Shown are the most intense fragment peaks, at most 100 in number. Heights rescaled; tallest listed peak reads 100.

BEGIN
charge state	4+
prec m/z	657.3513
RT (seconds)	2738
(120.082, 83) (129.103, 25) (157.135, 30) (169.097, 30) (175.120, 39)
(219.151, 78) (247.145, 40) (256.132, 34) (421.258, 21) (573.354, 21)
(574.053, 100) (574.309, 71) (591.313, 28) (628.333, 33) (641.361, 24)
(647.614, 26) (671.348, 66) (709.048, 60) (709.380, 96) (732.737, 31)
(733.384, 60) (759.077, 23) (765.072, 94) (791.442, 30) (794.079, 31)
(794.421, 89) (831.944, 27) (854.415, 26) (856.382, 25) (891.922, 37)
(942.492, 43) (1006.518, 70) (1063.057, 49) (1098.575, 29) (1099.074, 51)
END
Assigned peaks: 175.120 [y1 +R], 628.333 [y16^3], 1006.518 [y17^2 +E], 671.348 [y17^3], 1063.057 [y18^2 +I], 709.048 [y18^3], 1098.575 [y19^2 +A], 765.072 [y20^3 +P], 574.053 [y20^4], 794.079 [y21^3 +S], 247.145 [b2 +VF], 709.380 [y12-NH3^2], 219.151 [a2], 169.097 [internal PA], 256.132 [internal SPA], 120.082 [imm F], 574.309 [y20^4 13C], 1099.074 [y19^2 13C]
Peptide call: VFSPAIESDVFEALRYETAVARR
Probability: 0.90
Monoisotopic mass: 2625.3551 Da | Precursor error: +8.0 ppm | Bond coverage: 7 of 22 | Residues the ladder does not order: V1-F2, S8-R22

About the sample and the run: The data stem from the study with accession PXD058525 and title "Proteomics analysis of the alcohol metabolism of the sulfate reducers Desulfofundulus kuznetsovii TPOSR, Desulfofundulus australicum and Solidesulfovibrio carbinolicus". Recorded for this sample: material: cells; genotype: wild type; treatment: electron donor: methanol; dose: 20 mM; medium: sulfate basal medium with cobalt and vitamin B12; time: mid-exponential phase. The digestion used trypsin. These are HCD spectra acquired on Orbitrap Exploris 480.